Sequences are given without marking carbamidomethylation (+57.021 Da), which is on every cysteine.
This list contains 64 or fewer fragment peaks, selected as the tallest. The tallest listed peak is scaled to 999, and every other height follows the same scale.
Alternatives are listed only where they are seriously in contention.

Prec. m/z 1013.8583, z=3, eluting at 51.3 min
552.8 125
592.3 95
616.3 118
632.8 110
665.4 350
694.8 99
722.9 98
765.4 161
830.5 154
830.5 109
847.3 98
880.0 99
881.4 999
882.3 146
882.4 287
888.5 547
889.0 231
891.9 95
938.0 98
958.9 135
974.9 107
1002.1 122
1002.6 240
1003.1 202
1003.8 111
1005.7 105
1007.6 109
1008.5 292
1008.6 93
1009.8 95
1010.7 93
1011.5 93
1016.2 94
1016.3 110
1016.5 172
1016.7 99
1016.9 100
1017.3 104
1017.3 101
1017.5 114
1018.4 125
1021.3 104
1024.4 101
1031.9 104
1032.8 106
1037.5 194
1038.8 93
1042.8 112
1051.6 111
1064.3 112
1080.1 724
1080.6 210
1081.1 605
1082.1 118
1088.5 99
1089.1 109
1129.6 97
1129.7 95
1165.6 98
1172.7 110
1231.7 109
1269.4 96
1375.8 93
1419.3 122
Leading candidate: LAFDSVK(gg)QVQVISFVVQRPSGSSSSSW
Reliability: 90%
PTMs: a diglycine remnant of ubiquitin on K7 | Monoisotopic mass: 3038.5461 Da | Explained intensity: 32% | Cleavages seen: 6 of 26 | Protein match: Ribulose bisphosphate carboxylase small subunit, chloroplastic (RBCS, P16881) | Measured neutral mass: 3038.553 Da | Specificity: one end was not made by the enzyme | Residues whose order the peaks leave open: L1-V11, I12-S13, F14-V15, P19-W27
Labelled peaks:
552.8 125 unknown
592.3 95 unknown
616.3 118 unknown
632.8 110 unknown
665.4 350 b(11)++
694.8 99 unknown
722.9 98 unknown
765.4 161 b(13)++
830.5 154 unknown
830.5 109 unknown
847.3 98 unknown
880.0 99 unknown
881.4 999 y(9)
882.3 146 y(9) isotope
882.4 287 unknown
888.5 547 b(15)++
889.0 231 unknown
891.9 95 unknown
938.0 98 b(16)++
958.9 135 unknown
974.9 107 unknown
1002.1 122 b(17)++
1002.6 240 unknown
1003.1 202 unknown
1003.8 111 unknown
1005.7 105 unknown
1007.6 109 unknown
1008.5 292 unknown
1008.6 93 unknown
1009.8 95 unknown
1010.7 93 unknown
1011.5 93 unknown
1016.2 94 unknown
1016.3 110 unknown
1016.5 172 unknown
1016.7 99 unknown
1016.9 100 unknown
1017.3 104 unknown
1017.3 101 unknown
1017.5 114 unknown
1018.4 125 unknown
1021.3 104 unknown
1024.4 101 unknown
1031.9 104 unknown
1032.8 106 unknown
1037.5 194 y(10)
1038.8 93 unknown
1042.8 112 unknown
1051.6 111 unknown
1064.3 112 unknown
1080.1 724 b(18)++
1080.6 210 unknown
1081.1 605 unknown
1082.1 118 unknown
1088.5 99 unknown
1089.1 109 unknown
1129.6 97 unknown
1129.7 95 unknown
1165.6 98 unknown
1172.7 110 unknown
1231.7 109 unknown
1269.4 96 unknown
1375.8 93 unknown
1419.3 122 unknown

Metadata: Sample: Euglena gracilis. Recorded for this sample: strain: NIES-48; material: cells; treatment: anaerobic (sealed, dark, no shaking, 2 days); medium: nitrogen-free modified Cramer-Myers medium pH 3.5; extract: K-epsilon-GG ubiquitin remnant peptide enrichment; method: timsTOF HT, 60 min gradient, DDA. Enzyme used for proteolysis: trypsin. Fragments were measured at unit resolution, so match them within 0.5 m/z.